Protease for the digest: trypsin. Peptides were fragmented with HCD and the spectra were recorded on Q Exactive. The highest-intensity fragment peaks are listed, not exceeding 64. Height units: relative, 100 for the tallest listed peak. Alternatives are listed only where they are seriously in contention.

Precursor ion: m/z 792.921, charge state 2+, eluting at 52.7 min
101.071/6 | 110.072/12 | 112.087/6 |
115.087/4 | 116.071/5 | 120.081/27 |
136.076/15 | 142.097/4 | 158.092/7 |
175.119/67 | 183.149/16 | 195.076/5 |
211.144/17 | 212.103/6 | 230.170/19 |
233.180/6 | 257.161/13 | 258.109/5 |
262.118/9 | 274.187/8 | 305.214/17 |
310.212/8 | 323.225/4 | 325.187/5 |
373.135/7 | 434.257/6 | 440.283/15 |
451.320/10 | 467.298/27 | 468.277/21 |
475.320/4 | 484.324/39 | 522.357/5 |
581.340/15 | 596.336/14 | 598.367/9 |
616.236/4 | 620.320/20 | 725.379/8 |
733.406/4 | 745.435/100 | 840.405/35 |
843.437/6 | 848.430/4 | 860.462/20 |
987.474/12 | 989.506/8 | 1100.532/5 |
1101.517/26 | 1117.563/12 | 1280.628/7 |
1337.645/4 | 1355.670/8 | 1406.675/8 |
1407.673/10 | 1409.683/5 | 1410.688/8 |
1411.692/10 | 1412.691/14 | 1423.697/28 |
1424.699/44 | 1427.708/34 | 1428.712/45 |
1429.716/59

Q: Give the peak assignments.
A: 745.435: y6; 175.119: y1; 484.324: y4; 840.405: b4; 120.081: Imm-F; 467.298: y4-NH3; 1101.517: b6; 468.277: b1; 860.462: y7; 211.144: int(PL); 305.214: intact tag; 183.149: int(PL-CO); 136.076: Imm-Y; 440.283: a1; 581.340: y5-NH3; 596.336: b2; 257.161: y2-NH3; 987.474: b5; 1117.563: y9; 598.367: y5; 262.118: int(FN); 310.212: int(PLV); 725.379: b3; 989.506: y8; 274.187: y2; 158.092: y1-NH3; 373.135: int(QED); 101.071: Imm-Q; 212.103: int(NP); 843.437: y7-NH3; 112.087: Imm-R-NH3; 325.187: int(NPL); 1100.532: y9-NH3; 258.109: int(QE)

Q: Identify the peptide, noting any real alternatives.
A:
- (tmtpro)-YQEDFNPLVR, probability 99%

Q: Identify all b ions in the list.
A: b1, b2, b3, b4, b5 and b6.

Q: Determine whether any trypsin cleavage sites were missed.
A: None.

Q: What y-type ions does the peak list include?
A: y1, y2, y4, y5, y6, y7, y8 and y9.